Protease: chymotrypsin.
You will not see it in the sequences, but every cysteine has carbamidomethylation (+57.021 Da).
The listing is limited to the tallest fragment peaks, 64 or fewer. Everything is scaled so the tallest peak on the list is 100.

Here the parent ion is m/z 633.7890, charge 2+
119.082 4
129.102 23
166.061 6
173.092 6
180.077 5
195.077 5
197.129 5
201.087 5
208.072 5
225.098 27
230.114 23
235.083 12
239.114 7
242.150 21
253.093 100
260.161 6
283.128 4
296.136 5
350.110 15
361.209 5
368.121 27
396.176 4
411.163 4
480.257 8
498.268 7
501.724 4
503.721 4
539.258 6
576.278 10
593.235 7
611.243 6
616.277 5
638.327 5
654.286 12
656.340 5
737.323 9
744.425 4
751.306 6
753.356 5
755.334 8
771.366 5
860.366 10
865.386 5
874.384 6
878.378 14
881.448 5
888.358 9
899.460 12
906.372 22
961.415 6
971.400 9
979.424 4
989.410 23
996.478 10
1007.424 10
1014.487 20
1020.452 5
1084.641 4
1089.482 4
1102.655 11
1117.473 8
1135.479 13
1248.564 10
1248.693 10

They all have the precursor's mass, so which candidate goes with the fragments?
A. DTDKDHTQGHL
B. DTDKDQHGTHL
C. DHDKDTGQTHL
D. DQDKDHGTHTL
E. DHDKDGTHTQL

E.

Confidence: 99%
Labelled peaks: 253.093 -> b2 | 225.098 -> a2 | 368.121 -> b3 | 230.114 -> internal-TQ | 989.410 -> b9-H2O | 906.372 -> b8 | 242.150 -> y2-H2O | 1014.487 -> y9 | 350.110 -> b3-H2O | 878.378 -> a8 | 1135.479 -> b10 | 235.083 -> b2-H2O | 899.460 -> y8 | 1007.424 -> b9 | 576.278 -> y10²⁺ | 996.478 -> y9-H2O | 888.358 -> b8-H2O | 480.257 -> y4-H2O | 1117.473 -> b10-H2O | 239.114 -> internal-TH | 498.268 -> y4 | 593.235 -> b5-H2O | 751.306 -> b7-H2O | 260.161 -> y2 | 611.243 -> b5 | 296.136 -> internal-GTH | 881.448 -> y8-H2O | 638.327 -> y6-H2O | 656.340 -> y6 | 771.366 -> y7 | 753.356 -> y7-H2O | 361.209 -> y3 | 411.163 -> internal-DGTH | 979.424 -> a9